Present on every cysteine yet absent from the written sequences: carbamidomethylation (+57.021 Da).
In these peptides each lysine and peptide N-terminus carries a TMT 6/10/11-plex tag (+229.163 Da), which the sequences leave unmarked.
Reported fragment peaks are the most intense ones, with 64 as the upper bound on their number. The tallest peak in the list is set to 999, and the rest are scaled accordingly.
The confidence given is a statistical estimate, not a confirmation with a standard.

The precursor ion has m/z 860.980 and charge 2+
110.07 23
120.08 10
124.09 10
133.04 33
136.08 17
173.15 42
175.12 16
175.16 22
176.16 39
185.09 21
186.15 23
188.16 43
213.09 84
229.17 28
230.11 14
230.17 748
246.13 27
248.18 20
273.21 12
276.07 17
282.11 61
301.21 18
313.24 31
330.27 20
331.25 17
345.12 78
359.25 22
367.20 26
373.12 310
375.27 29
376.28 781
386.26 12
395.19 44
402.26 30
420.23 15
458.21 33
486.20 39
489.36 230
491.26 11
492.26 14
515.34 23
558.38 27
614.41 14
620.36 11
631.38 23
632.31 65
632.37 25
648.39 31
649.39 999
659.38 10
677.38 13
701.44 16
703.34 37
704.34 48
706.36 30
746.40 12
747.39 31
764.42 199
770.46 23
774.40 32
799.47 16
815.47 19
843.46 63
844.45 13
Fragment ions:
| m/z | ion |
|---|---|
| 230.17 | whole tag |
| 273.21 | a1 |
| 301.21 | b1 |
| 359.25 | y1-17 |
| 376.28 | y1 |
| 402.26 | b2 |
| 515.34 | b3 |
| 614.41 | b4 |
| 659.38 | y3-18 |
| 677.38 | y3 |
| 701.44 | b5 |
| 774.40 | y4-18 |
ID: ATIVSVEDWDK (confidence 99%)
Mods: only the fixed ones
Molecular formula: C72[13C]8H127N15[15N]2O24
Calculated mass: 1719.9449 Da
Matched intensity: 35%
From protein: E3 ubiquitin-protein ligase RNF123 (Rnf123, Q5XPI3)
Protein positions: 1293-1303
Organism: Mus musculus
Residues the ladder does not order: V6-D8, W9-D10

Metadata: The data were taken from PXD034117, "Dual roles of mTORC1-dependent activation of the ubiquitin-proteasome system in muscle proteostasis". The origin of the sample is Mus musculus. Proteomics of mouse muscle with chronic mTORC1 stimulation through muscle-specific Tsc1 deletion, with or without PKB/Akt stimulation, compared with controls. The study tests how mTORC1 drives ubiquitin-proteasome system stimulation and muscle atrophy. Experimental condition: material: skeletal muscle. Digestion enzyme: trypsin. Spectrometer: Q Exactive HF.